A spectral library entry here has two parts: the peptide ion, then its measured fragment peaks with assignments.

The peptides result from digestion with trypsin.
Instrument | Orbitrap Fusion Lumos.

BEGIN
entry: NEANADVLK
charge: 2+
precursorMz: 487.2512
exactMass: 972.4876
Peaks
(102.0548,174) imm. E
(120.0806,148)
(129.0656,177)
(129.1019,97) y1-H2O
(130.0860,84) y1-NH3
(147.1125,213) y1
(175.1187,294)
(186.0872,107)
(199.0709,164)
(211.1189,88)
(212.1026,96)
(216.0975,382) a2
(226.0816,184) b2-H2O
(239.1135,130)
(240.0972,326)
(244.0923,253) b2
(260.1964,249) y2
(274.1869,107)
(281.0757,100)
(314.9918,179)
(345.2237,414)
(352.1128,108)
(359.2644,157) y3
(369.1383,204)
(372.1469,123)
(400.1822,85) int. NADV
(418.2406,113)
(456.2534,120)
(471.2187,104)
(474.2656,520)
(533.2652,110)
(545.3267,147) y5
(587.3504,447)
(659.3707,348) y6
(698.3826,126)
(716.3918,652)
(730.4073,595) y7
(869.4333,349)
(937.4698,243)
(954.4980,999)
END
Estimated confidence: 99%

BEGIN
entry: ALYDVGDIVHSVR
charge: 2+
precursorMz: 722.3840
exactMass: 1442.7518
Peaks
(110.0706,46) imm. H
(136.0754,397) imm. Y
(157.1332,348) a2
(159.0909,41)
(175.1187,87) y1
(185.1281,236) b2
(187.1071,60) int. SV
(187.1430,55)
(215.1022,35) int. DV
(249.1598,28)
(251.1013,40) int. YD-CO
(272.1242,31) int. DVG
(279.0957,155) int. YD
(286.1389,33) int. GDI
(348.1892,42) b3
(361.2177,121) y3
(378.1642,33) int. YDV
(392.1818,65) int. LYD
(441.7389,58) y8^2
(463.2144,105) b4
(481.2526,30) y4-NH3
(498.2770,239) y4
(517.2633,28)
(548.7896,46) y10^2
(586.3030,32)
(597.3431,181) y5
(630.3304,68)
(710.4296,320) y6
(799.4156,36)
(825.4555,160) y7
(865.4526,38) y8-NH3
(882.4767,999) y8
(896.4542,86)
(973.5005,49)
(981.5443,529) y9
(996.4684,46)
(1074.5536,30)
(1096.5724,505) y10
(1230.5741,52)
(1259.6422,323) y11
END
Estimated confidence: 99%